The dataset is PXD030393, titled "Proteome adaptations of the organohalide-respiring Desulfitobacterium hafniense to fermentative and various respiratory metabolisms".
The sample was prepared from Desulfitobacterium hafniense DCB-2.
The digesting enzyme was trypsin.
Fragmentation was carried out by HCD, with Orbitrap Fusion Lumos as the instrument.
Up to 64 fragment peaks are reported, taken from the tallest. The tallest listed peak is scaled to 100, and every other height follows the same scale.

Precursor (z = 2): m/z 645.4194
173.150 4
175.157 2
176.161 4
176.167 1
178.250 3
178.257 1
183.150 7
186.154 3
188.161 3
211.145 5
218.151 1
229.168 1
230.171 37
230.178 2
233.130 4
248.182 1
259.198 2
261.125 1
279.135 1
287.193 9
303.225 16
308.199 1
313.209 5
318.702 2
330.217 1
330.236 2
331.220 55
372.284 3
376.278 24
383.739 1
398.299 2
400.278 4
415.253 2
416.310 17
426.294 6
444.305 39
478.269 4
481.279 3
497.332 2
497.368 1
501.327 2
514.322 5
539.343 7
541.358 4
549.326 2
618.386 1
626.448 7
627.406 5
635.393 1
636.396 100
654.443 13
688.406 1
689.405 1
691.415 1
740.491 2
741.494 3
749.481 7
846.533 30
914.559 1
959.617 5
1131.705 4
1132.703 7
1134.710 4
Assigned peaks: y1 at 376.278, y2 at 539.343, y3 at 636.396, y4 at 749.481, y5 at 846.533, y6 at 959.617, b1 at 331.220, b2 at 444.305, b3 at 541.358, b4 at 654.443, b6 at 914.559, y3-H2O at 618.386, y5-NH3^2 at 415.253, b2-H2O at 426.294, a1 at 303.225, a2 at 416.310, a4 at 626.448, internal IP-CO at 183.150, internal IP at 211.145, internal PY-CO at 233.130, internal PY at 261.125, internal PIP at 308.199, cleaved tag at 230.171
Top hit: (tmt)-TIPIPYK(tmt)
Posterior probability: 99%
PTMs: a TMT 6/10/11-plex tag on the N-terminus and a TMT 6/10/11-plex tag on K7; Molecular formula: C57[13C]8H106N10[15N]2O14; Calculated monoisotopic mass: 1288.8161 Da; Intensity explained: 78%; Cleavages seen: 6 of 6; From protein: DNA mismatch repair protein MutL (mutL, B8FWE6); Position in protein: 378-384; Species: Desulfitobacterium hafniense; Neutral mass: 1288.824 Da; Residues whose order the peaks leave open: none